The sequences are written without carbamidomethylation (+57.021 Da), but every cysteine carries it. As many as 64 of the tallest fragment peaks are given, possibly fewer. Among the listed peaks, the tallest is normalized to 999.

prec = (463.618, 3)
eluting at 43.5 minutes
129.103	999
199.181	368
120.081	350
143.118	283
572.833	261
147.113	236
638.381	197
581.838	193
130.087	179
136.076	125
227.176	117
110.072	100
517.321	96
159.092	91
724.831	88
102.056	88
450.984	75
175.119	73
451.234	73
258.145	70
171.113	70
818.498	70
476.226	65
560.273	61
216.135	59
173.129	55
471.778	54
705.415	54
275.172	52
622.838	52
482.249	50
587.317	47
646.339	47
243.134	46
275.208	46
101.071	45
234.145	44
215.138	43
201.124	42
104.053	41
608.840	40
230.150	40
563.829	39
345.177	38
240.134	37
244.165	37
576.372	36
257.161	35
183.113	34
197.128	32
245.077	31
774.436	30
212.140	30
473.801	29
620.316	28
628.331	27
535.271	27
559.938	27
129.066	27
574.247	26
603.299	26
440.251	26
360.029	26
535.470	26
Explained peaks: 129.103 y1-H2O; 199.181 a2; 572.833 y10-H2O^2; 147.113 y1; 638.381 y11^2; 581.838 y10^2; 130.087 y1-NH3; 227.176 b2; 517.321 y9^2; 102.056 imm. E; 818.498 y7; 705.415 y6; 275.208 y2; 345.177 int. ESK; 576.372 y5; 473.801 y8^2
Sequence: LLESKLESTLKK (high, 99%)
Matched intensity: 51%
Protein: Girdin (CCDC88A, Q3V6T2)
Residues: 956-967
Taxon: Homo sapiens
Precursor neutral mass: 1387.832 Da
Stretches of unproven order: S8-L10

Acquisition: Sample origin: Homo sapiens. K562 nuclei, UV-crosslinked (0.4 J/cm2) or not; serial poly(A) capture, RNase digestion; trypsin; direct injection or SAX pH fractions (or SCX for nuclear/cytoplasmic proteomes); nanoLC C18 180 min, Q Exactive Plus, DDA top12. Experimental condition: strain: K562; material: cytoplasmic fraction; extract: total protein; method: nanoLC-MS/MS Q Exactive Plus, data-dependent; fraction: unfractionated. Proteolysis was carried out with trypsin. Spectra were acquired by HCD fragmentation.